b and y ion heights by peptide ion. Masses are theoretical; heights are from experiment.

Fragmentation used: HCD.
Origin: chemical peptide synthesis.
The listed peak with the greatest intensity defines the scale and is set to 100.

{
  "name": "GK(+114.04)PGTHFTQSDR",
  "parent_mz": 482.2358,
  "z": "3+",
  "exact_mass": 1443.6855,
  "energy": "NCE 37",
  "peak_list": [[1145.533, 3, "y10"], [1048.481, 16, "y9"], [991.459, 5, "y8"], [890.411, 22, "y7"], [753.353, 100, "y6"], [606.284, 67, "y5"], [573.270, 66, "y10 2+"], [524.744, 19, "y9 2+"], [505.237, 13, "y4"], [496.233, 7, "y8 2+"], [445.709, 35, "y7 2+"], [377.178, 10, "y3"], [300.167, 14, "b2"], [290.146, 3, "y2"], [175.119, 40, "y1"]]
}

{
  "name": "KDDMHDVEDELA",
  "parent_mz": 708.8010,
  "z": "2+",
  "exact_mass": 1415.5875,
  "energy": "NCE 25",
  "peak_list": [[1214.463, 22, "b10"], [1085.420, 7, "b9"], [970.393, 7, "b8"], [927.405, 2, "y8"], [841.351, 9, "b7"], [742.282, 6, "b6"], [664.277, 77, "b11 2+"], [627.255, 8, "b5"], [607.735, 100, "b10 2+"], [576.251, 2, "y5"], [543.214, 24, "b9 2+"], [490.197, 2, "b4"], [485.700, 4, "b8 2+"], [447.209, 1, "y4"], [421.179, 1, "b7 2+"], [371.645, 1, "b6 2+"], [359.156, 3, "b3"], [332.182, 2, "y3"], [244.129, 2, "b2"], [203.139, 14, "y2"]]
}

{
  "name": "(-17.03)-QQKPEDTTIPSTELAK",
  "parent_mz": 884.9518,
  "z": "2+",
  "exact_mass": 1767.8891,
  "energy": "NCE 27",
  "peak_list": [[1622.791, 4, "b15"], [1551.754, 3, "b14"], [1438.670, 5, "b13"], [1401.711, 46, "y13"], [1304.658, 3, "y12"], [1208.579, 1, "b11"], [1175.615, 8, "y11"], [1060.589, 18, "y10"], [1024.495, 42, "b9"], [959.541, 9, "y9"], [911.411, 6, "b8"], [858.493, 9, "y8"], [811.899, 1, "b15 2+"], [810.363, 5, "b7"], [765.406, 16, "y14 2+"], [745.409, 100, "y7"], [719.838, 1, "b13 2+"], [709.315, 18, "b6"], [701.359, 10, "y13 2+"], [648.356, 3, "y6"], [594.288, 10, "b5"], [561.324, 2, "y5"], [465.246, 4, "b4"], [460.277, 4, "y4"], [368.193, 10, "b3"], [331.234, 9, "y3"], [240.098, 2, "b2"], [218.150, 12, "y2"], [147.113, 9, "y1"]]
}

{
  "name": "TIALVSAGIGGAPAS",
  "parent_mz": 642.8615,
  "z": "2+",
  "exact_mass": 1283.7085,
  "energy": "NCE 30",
  "peak_list": [[1011.583, 3, "b12"], [940.546, 4, "b11"], [826.503, 4, "b9"], [787.394, 3, "y10"], [713.419, 7, "b8"], [656.398, 2, "b7"], [629.325, 3, "y8"], [585.361, 2, "b6"], [498.329, 5, "b5"], [459.220, 6, "y6"], [402.198, 2, "y5"], [399.260, 14, "b4"], [345.177, 5, "y4"], [286.176, 25, "b3"], [274.140, 100, "y3"], [215.139, 16, "b2"], [177.087, 2, "y2"], [106.050, 3, "y1"]]
}

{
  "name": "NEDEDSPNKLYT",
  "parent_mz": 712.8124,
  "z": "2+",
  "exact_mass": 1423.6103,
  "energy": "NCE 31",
  "peak_list": [[1181.532, 23, "y10"], [1142.496, 100, "b10"], [1029.412, 39, "b9"], [937.463, 11, "y8"], [901.317, 12, "b8"], [822.436, 21, "y7"], [735.404, 42, "y6"], [690.221, 30, "b6"], [603.189, 11, "b5"], [524.308, 16, "y4"], [515.210, 11, "b9 2+"], [488.162, 13, "b4"], [359.120, 41, "b3"], [283.129, 75, "y2"], [244.093, 93, "b2"], [120.066, 31, "y1"]]
}

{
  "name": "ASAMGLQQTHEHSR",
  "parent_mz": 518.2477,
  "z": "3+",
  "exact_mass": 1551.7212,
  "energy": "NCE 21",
  "peak_list": [[741.349, 20, "y13 2+"], [697.833, 83, "y12 2+"], [662.315, 66, "y11 2+"], [596.794, 100, "y10 2+"], [568.284, 15, "y9 2+"], [531.260, 2, "b6"], [513.245, 5, "b10 2+"], [511.742, 10, "y8 2+"], [447.712, 2, "y7 2+"], [361.154, 7, "b4"], [333.159, 5, "y5 2+"], [230.114, 7, "b3"], [159.076, 17, "b2"]]
}

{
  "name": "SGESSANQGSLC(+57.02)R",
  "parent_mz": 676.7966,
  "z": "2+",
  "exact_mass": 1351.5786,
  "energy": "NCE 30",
  "peak_list": [[1208.532, 4, "y11"], [1079.490, 58, "y10"], [992.458, 68, "y9"], [905.426, 70, "y8"], [834.389, 96, "y7"], [761.306, 6, "b8"], [720.346, 48, "y6"], [633.247, 6, "b7"], [604.770, 2, "y11 2+"], [592.287, 100, "y5"], [540.249, 8, "y10 2+"], [535.266, 21, "y4"], [519.205, 5, "b6"], [496.733, 2, "y9 2+"], [453.217, 1, "y8 2+"], [448.234, 16, "y3"], [448.167, 4, "b5"], [417.698, 3, "y7 2+"], [361.135, 14, "b4"], [360.677, 2, "y6 2+"], [335.150, 22, "y2"], [274.103, 39, "b3"], [175.119, 13, "y1"], [145.061, 22, "b2"]]
}